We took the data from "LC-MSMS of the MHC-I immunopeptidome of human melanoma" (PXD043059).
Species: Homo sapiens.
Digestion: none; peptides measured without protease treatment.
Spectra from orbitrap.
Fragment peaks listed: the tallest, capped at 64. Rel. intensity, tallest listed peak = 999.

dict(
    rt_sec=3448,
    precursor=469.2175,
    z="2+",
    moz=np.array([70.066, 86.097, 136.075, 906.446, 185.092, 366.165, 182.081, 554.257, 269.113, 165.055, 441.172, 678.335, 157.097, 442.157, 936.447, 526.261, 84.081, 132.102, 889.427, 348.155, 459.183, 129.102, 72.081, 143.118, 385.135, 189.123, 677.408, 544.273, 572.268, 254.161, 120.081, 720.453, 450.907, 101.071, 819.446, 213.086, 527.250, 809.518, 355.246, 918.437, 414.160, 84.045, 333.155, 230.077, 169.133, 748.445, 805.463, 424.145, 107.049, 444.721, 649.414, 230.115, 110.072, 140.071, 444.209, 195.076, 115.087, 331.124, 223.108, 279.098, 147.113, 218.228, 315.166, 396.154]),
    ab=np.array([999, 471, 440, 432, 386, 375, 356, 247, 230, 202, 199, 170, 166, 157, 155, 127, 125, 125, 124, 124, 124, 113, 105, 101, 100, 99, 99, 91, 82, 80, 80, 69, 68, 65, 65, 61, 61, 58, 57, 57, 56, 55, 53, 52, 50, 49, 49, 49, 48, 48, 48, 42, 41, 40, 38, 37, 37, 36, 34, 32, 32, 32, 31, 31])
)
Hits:
1. QTDGGIPSY (confidence 0.99)
Modifications: none | Calculated mass: 936.4189 Da | Error: +1.7 ppm | Explained intensity: 59% | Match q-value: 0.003 | Protein: Terminal uridylyltransferase 4 (TUT4, Q5TAX3) | Protein positions: 512-520 | Organism: Homo sapiens | Stretches of unproven order: Q1-T2, D3-G5
Peak identities:
70.07  Imm-P
84.05  Imm-Q-NH3
86.10  Imm-L/I
101.07  a1
136.08  Imm-Y
157.10  internal PS-CO
182.08  y1
185.09  internal PS
213.09  b2-NH3
230.08  internal DGG
230.12  b2
269.11  y2
331.12  internal TDGG
348.16  y3-H2O
366.17  y3
385.14  b4-NH3
441.17  b5-H2O
442.16  b5-NH3
459.18  b5
544.27  a6
554.26  b6-H2O
572.27  b6